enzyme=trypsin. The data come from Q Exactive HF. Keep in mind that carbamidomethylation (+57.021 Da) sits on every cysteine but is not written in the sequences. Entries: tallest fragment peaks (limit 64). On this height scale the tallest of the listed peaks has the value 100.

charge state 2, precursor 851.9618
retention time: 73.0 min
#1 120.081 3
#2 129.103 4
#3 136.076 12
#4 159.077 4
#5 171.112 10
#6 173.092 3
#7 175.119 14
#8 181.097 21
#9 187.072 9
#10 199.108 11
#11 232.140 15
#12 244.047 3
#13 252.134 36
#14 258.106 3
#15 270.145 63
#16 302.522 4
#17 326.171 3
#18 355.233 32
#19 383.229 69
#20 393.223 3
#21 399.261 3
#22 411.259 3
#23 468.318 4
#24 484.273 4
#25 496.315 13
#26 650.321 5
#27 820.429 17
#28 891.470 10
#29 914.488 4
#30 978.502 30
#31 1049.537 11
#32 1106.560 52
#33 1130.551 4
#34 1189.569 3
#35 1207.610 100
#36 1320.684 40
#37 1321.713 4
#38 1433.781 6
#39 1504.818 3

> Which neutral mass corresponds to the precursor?
Result 1701.909 Da; calc: (m/z − 1.00728) × 2.

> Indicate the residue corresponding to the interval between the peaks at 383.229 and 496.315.
Peak-to-peak difference 113.086; matches leucine or isoleucine (L/I), residue mass 113.084.

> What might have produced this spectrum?
PTALITGASAGLGAEFAR
Estimated probability: 99%
Next best: nothing close

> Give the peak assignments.
1207.610: y13 | 383.229: b4 | 270.145: b3 | 1106.560: y12 | 1320.684: y14 | 252.134: b3-H2O | 355.233: a4 | 978.502: y10 | 181.097: b2-H2O | 820.429: y8 | 175.119: y1 | 496.315: b5 | 199.108: b2 | 1049.537: y11 | 891.470: y9 | 171.112: a2 | 1433.781: y15 | 650.321: y6 | 468.318: a5 | 159.077: int TG | 1504.818: y16 | 393.223: y3 | 258.106: int GAE | 173.092: int TA | 399.261: int TALI | 120.081: F immonium

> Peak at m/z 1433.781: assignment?
m/z: 1433.781 | Ion: y15 | Description: the last 15 residues (LITGASAGLGAEFAR), charge 1+

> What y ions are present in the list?
y1, y3, y6, y8, y9, y10, y11, y12, y13, y14, y15 and y16.